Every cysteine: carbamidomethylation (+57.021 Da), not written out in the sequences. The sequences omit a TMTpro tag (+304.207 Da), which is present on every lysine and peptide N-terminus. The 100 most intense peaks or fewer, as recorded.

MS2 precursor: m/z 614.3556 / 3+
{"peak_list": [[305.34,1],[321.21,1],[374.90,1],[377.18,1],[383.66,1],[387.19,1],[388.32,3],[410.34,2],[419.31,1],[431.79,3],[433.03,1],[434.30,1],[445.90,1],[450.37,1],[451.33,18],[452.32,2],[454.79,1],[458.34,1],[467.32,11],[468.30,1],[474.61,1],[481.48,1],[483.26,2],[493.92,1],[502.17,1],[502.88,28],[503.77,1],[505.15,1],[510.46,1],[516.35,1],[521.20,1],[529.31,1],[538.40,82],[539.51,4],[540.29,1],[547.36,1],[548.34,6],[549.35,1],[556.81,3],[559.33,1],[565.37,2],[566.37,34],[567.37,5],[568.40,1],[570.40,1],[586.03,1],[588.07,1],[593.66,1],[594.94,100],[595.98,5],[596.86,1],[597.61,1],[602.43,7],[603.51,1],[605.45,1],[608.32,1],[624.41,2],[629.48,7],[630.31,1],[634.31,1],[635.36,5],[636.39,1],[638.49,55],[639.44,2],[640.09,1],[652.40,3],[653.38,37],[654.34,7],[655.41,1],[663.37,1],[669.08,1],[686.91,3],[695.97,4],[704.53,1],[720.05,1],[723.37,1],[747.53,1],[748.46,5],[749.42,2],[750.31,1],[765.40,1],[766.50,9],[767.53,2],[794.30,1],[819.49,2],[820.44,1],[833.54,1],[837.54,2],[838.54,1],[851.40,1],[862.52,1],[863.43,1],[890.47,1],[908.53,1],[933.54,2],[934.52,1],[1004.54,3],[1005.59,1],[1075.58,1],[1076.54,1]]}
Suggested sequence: SEVELAAALSDK
Chance of being right: 99%
Modified residues: only the fixed ones; Molecular formula: C68[13C]14H139N15[15N]4O27; Calculated monoisotopic mass: 1840.0439 Da; Precursor mass error: +0.6 ppm; Matched intensity: 84%; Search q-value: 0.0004; From protein: Lamin-B2 (LMNB2, Q03252); Location: 159-170; Precursor neutral mass: 1840.045 Da
Marked peaks: 451.33 [y1+], 452.32 [y1+ isotope], 467.32 [b6++], 502.88 [b7++], 538.40 [b8++], 548.34 [y2-H2O+], 549.35 [y2-H2O+ isotope], 566.37 [y2+], 567.37 [y2+ isotope], 594.94 [b9++], 629.48 [b10-H2O++], 635.36 [y3-H2O+], 636.39 [y3-H2O+ isotope], 638.49 [b10++], 653.38 [y3+], 654.34 [y3+ isotope], 686.91 [b11-H2O++], 695.97 [b11++], 748.46 [y4-H2O+], 766.50 [y4+], 767.53 [y4+ isotope], 837.54 [y5+], 838.54 [y5+ isotope], 1004.54 [b7+], 1005.59 [b7+ isotope]

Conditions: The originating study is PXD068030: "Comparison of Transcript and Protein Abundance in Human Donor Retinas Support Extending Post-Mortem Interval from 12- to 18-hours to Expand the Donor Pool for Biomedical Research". Taxon: Homo sapiens. Sample details: material: retina (macular punch inferior to fovea); mixed in multiplex: post-mortem interval 12 h and 18 h, 7 donors; fraction: high pH fraction 23% acetonitrile. Digestion: trypsin. Setup: Orbitrap Eclipse, CID. The fragment scans are low resolution (about ±0.5 m/z).